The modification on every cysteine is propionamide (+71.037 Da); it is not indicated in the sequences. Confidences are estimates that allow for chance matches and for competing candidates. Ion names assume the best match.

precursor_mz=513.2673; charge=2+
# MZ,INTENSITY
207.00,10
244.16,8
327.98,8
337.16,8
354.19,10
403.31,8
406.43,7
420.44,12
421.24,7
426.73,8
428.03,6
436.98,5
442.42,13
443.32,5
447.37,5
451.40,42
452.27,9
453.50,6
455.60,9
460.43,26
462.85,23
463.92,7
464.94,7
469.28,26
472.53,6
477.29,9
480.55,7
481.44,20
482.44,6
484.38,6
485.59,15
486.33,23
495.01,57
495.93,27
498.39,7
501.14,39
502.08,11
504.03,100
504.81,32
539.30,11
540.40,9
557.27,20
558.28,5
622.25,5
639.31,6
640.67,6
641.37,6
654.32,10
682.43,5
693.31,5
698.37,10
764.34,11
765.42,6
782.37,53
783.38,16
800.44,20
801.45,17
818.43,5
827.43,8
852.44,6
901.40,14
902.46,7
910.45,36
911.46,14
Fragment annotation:
504.03,parent-H2O²⁺
782.37,b8
451.40,y4-H2O
910.45,b9
469.28,y4
462.85,y9²⁺
486.33,b5
557.27,b6
783.38,b8 isotope
911.46,b9 isotope
539.30,b6-H2O
764.34,b8-H2O
698.37,y7
354.19,y3-H2O
654.32,b7
827.43,y8
244.16,y2
641.37,y6
558.28,b6 isotope
Proposed peptide: TPEGTAPQKP
Probability: 99%
Theoretical neutral mass: 1024.5189 Da | Bond coverage: 9 of 9 | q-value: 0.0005 | Neutral mass: 1024.520 Da | Residues whose order the peaks leave open: none

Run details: Experimental condition: run type: fraction series; organism: Methanosaeta and Candidatus Velamenicoccus archaeovorus (enrichment culture); material: cells; medium: methanogenic medium with limonene as carbon source; fraction: gel slice 10. Enzyme used for proteolysis: trypsin. Note that the data were acquired on LTQ Orbitrap Velos with CID fragmentation. Expect fragment mass errors of up to 0.5 m/z.